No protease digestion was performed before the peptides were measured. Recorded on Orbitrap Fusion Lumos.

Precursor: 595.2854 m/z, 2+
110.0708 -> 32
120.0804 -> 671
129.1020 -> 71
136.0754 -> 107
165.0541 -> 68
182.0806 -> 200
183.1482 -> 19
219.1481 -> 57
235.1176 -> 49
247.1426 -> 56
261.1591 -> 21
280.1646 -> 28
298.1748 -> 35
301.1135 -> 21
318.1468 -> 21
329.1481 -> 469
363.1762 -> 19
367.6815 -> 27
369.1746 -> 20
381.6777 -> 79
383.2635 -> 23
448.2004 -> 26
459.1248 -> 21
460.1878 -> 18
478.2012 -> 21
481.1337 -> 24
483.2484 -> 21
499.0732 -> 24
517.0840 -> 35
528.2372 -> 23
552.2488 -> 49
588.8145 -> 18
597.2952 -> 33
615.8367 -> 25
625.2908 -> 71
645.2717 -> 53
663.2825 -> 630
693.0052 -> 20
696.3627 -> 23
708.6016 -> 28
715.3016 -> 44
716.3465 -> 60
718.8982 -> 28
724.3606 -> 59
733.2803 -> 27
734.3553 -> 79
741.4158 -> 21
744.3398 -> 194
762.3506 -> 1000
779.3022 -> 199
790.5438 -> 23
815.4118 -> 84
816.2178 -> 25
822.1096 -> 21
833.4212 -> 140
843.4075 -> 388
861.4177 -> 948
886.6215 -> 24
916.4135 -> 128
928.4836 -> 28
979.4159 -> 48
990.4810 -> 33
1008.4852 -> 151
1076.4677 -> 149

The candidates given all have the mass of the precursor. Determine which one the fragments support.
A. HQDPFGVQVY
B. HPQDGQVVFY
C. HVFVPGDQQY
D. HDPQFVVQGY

HPQDGQVVFY, option B. Matching the b and y ions to the spectrum gives 3 for A, 10 for B, 2 for C and 3 for D.

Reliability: 0.99
Ion assignments:
110.0708  H immonium
120.0804  F immonium
136.0754  Y immonium
182.0806  y1
219.1481  VF-CO internal
235.1176  b2
247.1426  VF internal
301.1135  QDG internal
329.1481  y2
363.1762  b3
381.6777  b7++
460.1878  b4-H2O
478.2012  b4
625.2908  PQDGQV internal
645.2717  b6-H2O
663.2825  b6
734.3553  a7
744.3398  b7-H2O
762.3506  b7
833.4212  a8
843.4075  b8-H2O
861.4177  b8
990.4810  b9-H2O
1008.4852  b9